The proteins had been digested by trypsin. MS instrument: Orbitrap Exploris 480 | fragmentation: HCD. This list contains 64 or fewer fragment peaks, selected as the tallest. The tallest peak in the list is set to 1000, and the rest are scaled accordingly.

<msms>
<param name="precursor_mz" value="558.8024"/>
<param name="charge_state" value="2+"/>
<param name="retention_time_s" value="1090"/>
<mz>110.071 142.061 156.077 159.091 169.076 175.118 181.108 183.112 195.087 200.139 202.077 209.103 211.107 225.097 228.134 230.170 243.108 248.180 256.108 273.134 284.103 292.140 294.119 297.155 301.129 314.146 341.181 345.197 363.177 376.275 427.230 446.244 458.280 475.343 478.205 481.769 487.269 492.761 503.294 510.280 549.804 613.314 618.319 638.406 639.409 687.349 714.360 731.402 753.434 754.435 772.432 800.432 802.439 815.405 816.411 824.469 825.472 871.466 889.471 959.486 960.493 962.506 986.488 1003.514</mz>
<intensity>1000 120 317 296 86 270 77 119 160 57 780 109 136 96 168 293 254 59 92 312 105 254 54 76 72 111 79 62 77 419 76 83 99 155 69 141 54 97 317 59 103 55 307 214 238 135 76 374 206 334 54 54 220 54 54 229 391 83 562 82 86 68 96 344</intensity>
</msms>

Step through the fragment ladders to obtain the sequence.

The neutral mass is 1115.590 Da for the 2+ precursor at m/z 558.8024.

y series (read from the C-terminus; start 19.018, water plus a proton):
y1 175.118: +156.100 = R
y? 503.294: +328.176 = an open gap
y? 618.319: +115.025 = D
y? 731.402: +113.083 = L/I
y? 802.439: +71.037 = A
y? 889.471: +87.032 = S
y? 1003.514: +114.043 = N
MH+ - last y ion: 113.08 = L/I

Result: LNSALD[328.176 Da]R, incomplete where a mass is shown. L is written for L/I.

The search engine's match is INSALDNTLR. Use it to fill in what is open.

NTL weighs 328.175, for the gap of 328.176.
Peptide mass: 1115.593 Da (calculated).

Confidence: 99%
Fragment ions:
* 175.118 = y1
* 200.139 = a2
* 211.107 = b2-NH3
* 228.134 = b2
* 297.155 = b3-H2O
* 503.294 = y4
* 618.319 = y5
* 731.402 = y6
* 802.439 = y7
* 871.466 = y8-H2O
* 889.471 = y8
* 986.488 = y9-NH3
* 1003.514 = y9